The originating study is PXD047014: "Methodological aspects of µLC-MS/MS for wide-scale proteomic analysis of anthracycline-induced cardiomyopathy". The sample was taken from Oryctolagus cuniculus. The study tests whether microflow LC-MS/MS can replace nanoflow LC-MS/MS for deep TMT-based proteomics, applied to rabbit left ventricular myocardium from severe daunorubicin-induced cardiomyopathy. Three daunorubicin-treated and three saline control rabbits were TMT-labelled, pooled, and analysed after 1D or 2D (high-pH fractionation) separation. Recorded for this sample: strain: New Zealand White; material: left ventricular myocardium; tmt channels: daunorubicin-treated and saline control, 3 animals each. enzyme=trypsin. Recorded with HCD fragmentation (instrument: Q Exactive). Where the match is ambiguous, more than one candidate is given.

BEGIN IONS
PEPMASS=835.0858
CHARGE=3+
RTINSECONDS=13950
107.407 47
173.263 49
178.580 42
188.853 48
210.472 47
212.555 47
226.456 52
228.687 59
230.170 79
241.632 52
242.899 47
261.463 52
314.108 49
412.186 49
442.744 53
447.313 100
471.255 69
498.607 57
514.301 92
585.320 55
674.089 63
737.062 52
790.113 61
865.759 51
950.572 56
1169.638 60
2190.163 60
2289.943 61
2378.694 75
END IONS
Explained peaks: 447.313 is y2 +AK[+229.1629]; 514.301 is b2 +[+229.1629]-HF; 442.744 is b5++ +IEQ; 471.255 is b6++ +G; 230.170 is intact tag
Proposed peptide: [+229.1629]-HFIEQGINVC[+45.9877]LC[+45.9877]QSYAK[+229.1629]
Match confidence: 0.90
Also possible: nothing close
PTMs: a TMT 6/10/11-plex tag on the N-terminus, methylthio (MMTS) blocking on C10, methylthio (MMTS) blocking on C12 and a TMT 6/10/11-plex tag on K17
Elemental formula: C104[13C]8H177N25[15N]2O29S4
Monoisotopic mass: 2502.2297 Da
Error: +2.3 ppm
Bonds covered: 4 of 16
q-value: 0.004
Measured neutral mass: 2502.236 Da